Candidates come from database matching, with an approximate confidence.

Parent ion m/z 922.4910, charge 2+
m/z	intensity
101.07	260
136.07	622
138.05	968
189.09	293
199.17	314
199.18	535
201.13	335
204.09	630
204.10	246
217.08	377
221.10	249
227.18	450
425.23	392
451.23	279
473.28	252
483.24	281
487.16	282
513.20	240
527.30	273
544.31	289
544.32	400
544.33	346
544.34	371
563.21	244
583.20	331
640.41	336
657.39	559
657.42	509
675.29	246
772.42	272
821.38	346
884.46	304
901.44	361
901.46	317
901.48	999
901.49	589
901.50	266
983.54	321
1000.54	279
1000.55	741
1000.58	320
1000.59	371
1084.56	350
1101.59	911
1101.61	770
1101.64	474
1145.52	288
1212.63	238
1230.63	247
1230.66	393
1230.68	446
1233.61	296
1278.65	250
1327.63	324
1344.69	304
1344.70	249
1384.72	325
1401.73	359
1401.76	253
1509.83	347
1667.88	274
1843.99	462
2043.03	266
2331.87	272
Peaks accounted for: 199.18 -> a2 | 227.18 -> b2 | 425.23 -> b4-H2O | 451.23 -> y8 2+ | 473.28 -> y4 | 527.30 -> y5-NH3 | 544.32 -> y5 | 657.39 -> y6 | 772.42 -> y7 | 884.46 -> y8-NH3 | 901.48 -> y8 | 983.54 -> y9-NH3 | 1000.54 -> y9 | 1084.56 -> y10-NH3 | 1101.59 -> y10 | 1212.63 -> y11-H2O | 1230.63 -> y11 | 1327.63 -> y12-NH3 | 1344.69 -> y12 | 1384.72 -> y13-NH3 | 1401.73 -> y13
Ranking:
* IISEGNETVEDIAARLN, 99%
Mods: none
Elemental formula: C77H130N22O30
Theoretical neutral mass: 1842.9323 Da
Mass error: +19.0 ppm
Share of listed intensity explained: 34%
Bonds covered: 11 of 16
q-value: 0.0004
Stretches of unproven order: S3-E4, A14-N17

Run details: The origin of the sample is Homo sapiens. Recorded for this sample: run type: fraction series; strain: IHW09060; material: HLA-homozygous B lymphoblastoid cells; medium: RPMI with 15% fetal bovine serum and sodium pyruvate; extract: HLA-DQ-bound peptides (SPVL3 antibody affinity eluate); fraction: RP-HPLC fraction 23. Protease treatment was omitted before the peptides were measured. MS instrument: TripleTOF 5600.